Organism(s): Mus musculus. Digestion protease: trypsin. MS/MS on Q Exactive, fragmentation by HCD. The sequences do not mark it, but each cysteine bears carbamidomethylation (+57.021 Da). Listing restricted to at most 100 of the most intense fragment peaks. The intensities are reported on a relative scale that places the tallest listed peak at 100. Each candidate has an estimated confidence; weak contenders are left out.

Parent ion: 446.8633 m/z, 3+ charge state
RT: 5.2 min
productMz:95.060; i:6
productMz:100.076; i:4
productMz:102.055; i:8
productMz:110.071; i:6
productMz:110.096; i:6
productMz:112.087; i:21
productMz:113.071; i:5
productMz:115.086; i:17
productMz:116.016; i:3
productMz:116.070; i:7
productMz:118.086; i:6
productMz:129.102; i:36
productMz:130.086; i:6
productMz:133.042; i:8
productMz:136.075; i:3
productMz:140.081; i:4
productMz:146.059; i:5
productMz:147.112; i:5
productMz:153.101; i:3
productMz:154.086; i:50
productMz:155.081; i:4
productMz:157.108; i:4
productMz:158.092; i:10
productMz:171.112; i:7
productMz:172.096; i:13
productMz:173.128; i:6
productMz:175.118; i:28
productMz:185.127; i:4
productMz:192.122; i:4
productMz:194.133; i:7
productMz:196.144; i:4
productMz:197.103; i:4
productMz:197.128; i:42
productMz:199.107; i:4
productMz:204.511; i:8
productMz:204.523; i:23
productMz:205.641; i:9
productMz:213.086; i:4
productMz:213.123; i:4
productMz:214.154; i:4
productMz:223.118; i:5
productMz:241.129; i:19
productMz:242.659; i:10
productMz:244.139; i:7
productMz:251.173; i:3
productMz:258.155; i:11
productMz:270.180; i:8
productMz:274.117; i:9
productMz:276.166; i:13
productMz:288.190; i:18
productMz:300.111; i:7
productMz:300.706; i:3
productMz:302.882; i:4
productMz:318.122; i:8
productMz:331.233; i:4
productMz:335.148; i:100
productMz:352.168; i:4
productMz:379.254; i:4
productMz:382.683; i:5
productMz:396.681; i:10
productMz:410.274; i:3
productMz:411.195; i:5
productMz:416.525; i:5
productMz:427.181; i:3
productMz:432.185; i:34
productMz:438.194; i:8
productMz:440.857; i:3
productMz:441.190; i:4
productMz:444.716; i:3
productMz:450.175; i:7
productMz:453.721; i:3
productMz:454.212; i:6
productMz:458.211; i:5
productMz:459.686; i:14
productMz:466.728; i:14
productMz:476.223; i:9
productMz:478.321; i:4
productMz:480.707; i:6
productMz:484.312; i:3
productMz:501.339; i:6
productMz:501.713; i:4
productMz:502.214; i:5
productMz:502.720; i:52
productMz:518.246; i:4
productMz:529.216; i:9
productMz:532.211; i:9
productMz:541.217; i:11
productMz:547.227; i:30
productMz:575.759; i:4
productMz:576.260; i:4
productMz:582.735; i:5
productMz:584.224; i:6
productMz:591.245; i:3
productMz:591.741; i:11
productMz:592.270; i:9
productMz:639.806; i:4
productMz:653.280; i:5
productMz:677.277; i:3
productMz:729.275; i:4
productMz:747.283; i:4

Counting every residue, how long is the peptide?
It has 9 residues.

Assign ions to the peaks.
112.087 → imm. R-17
133.042 → imm. C(cam)
157.108 → y_1-18
158.092 → y_1-17
175.118 → y_1
241.129 → b_2-17
258.155 → b_2
274.117 → y_4^2
318.122 → y_2-17
335.148 → y_2
352.168 → y_5^2
396.681 → b_5^2
432.185 → y_6^2
440.857 → parent-18^3
441.190 → parent-17^3
450.175 → y_3
458.211 → b_3-18
476.223 → b_3
502.720 → b_7^2
529.216 → y_4-18
532.211 → y_7-18^2
541.217 → y_7^2
547.227 → y_4
582.735 → b_8^2

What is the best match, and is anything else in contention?
* TRW(diox)CRPDCR [90%]

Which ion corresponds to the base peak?
At m/z 335.148: y_2, corresponding to the last 2 residues (CR), charge 1+.

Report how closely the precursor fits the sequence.
Expected m/z 446.8645; deviation -2.7 ppm.

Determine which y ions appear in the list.
y1, y2, y3, y4, y5, y6 and y7.